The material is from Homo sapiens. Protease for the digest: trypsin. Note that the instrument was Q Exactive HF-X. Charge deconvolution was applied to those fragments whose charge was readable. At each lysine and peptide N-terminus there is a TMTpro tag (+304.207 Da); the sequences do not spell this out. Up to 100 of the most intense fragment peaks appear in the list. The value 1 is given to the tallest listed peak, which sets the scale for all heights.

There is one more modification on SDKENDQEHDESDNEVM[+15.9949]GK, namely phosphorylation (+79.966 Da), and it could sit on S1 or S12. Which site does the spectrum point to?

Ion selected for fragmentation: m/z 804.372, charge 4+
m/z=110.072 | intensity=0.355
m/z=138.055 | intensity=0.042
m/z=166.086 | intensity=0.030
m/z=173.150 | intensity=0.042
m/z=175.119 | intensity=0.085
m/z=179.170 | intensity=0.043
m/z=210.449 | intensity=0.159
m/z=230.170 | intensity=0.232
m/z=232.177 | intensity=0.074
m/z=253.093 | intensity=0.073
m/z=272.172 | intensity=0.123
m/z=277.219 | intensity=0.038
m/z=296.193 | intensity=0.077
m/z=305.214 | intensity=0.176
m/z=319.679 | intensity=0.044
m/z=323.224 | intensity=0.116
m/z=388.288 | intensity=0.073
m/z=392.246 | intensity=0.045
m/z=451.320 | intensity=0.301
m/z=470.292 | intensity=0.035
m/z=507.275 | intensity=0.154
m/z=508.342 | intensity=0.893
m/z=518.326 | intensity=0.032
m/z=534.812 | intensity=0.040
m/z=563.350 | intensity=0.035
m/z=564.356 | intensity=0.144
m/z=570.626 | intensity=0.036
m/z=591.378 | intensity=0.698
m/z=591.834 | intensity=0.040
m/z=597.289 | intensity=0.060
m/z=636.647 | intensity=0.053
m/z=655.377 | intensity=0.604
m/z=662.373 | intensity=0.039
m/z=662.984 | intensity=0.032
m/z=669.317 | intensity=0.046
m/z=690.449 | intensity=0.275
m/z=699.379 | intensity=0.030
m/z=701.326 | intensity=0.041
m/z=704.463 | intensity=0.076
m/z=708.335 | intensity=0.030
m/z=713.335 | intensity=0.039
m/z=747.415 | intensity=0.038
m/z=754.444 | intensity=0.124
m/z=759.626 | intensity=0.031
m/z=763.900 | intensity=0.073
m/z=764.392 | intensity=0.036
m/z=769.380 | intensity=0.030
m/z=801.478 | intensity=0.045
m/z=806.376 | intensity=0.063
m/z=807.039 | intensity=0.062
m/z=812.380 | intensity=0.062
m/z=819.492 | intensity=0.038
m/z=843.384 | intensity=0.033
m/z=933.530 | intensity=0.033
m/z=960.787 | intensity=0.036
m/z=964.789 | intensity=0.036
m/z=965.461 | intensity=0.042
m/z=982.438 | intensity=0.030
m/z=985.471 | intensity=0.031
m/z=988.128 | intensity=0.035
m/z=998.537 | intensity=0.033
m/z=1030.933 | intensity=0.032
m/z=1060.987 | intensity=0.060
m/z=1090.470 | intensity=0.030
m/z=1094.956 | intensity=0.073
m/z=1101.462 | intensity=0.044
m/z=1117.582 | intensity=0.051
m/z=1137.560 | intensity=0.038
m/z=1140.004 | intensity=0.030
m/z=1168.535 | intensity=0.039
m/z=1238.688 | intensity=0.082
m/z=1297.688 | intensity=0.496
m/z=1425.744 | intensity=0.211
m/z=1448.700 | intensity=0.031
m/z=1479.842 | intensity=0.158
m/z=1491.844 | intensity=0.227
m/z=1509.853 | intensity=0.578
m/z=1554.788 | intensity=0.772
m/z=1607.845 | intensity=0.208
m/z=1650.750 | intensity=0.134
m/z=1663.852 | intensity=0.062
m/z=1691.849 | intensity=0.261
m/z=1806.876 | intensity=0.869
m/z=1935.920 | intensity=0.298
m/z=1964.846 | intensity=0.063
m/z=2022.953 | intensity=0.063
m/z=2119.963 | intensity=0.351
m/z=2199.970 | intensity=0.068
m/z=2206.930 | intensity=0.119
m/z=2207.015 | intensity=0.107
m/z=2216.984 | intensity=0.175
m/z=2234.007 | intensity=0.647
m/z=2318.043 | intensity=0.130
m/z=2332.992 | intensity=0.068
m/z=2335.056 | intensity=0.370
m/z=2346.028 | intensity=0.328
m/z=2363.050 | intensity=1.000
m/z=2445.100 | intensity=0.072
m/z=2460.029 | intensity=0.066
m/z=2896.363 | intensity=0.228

The peptide is SDKENDQEHDES[+79.9663]DNEVM[+15.9949]GK, with the modification on S12. Compatible with b6+ at 1297.688, b8+ at 1554.788 and b10+ at 1806.876: S12. Not compatible: S1.

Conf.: 99%
Identified fragments: 2363.050 b15-H3PO4+ | 508.342 y2+ | 1806.876 b10+ | 1554.788 b8+ | 591.378 y3-CH4SO+ | 2234.007 b14-H3PO4+ | 655.377 y3+ | 1297.688 b6+ | 110.072 immonium H | 2119.963 b13-H3PO4+ | 451.320 y1+ | 1935.920 b11+ | 690.449 y4-CH4SO+ | 1691.849 b9+ | 1425.744 b7+ | 305.214 cleaved tag | 507.275 b2+ | 754.444 y4+ | 253.093 int. HD | 1663.852 a9+ | 392.246 b1+ | 319.679 y3-NH3++ | 591.834 b5++ | 534.812 b4++ | 713.335 y10-H3PO4++ | 819.492 y5-CH4SO+ | 470.292 b3++ | 933.530 y6-CH4SO+ | 769.380 b8-NH3++